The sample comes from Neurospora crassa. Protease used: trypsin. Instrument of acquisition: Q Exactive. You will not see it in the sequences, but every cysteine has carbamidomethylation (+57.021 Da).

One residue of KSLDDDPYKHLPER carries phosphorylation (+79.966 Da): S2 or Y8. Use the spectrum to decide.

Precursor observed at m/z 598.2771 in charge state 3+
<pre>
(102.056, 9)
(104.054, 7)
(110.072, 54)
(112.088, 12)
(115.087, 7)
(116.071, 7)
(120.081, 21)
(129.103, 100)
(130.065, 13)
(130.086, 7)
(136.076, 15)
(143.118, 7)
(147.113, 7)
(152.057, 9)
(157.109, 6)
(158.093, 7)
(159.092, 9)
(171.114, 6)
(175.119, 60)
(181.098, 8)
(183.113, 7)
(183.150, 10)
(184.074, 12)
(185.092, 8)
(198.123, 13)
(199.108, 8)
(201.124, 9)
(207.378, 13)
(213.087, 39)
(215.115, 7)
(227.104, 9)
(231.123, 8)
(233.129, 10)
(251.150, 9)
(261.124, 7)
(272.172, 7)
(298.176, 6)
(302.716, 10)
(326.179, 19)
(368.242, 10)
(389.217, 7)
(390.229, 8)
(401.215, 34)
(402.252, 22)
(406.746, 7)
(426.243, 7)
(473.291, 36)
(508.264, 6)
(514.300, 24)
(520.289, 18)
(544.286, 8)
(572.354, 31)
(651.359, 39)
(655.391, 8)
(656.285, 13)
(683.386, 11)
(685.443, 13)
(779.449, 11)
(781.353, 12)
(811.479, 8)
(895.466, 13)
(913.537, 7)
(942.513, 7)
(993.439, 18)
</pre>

Supporting ion data: y8++ at 520.289 and y7 at 942.513. Fit: S2, not Y8. Site assignment: S2 (KS[+79.9663]LDDDPYKHLPER).

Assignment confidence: strong
Fragment annotation:
E immonium 102.056
H immonium 110.072
R-NH3 immonium 112.088
Y immonium 136.076
y1-H2O 157.109
y1-NH3 158.093
y1 175.119
b2-H3PO4 198.123
y5++ 326.179
int PYK 389.217
y6++ 390.229
y3 401.215
y4 514.300
y8++ 520.289
y5 651.359
b6-H3PO4 656.285
y6 779.449
y7 942.513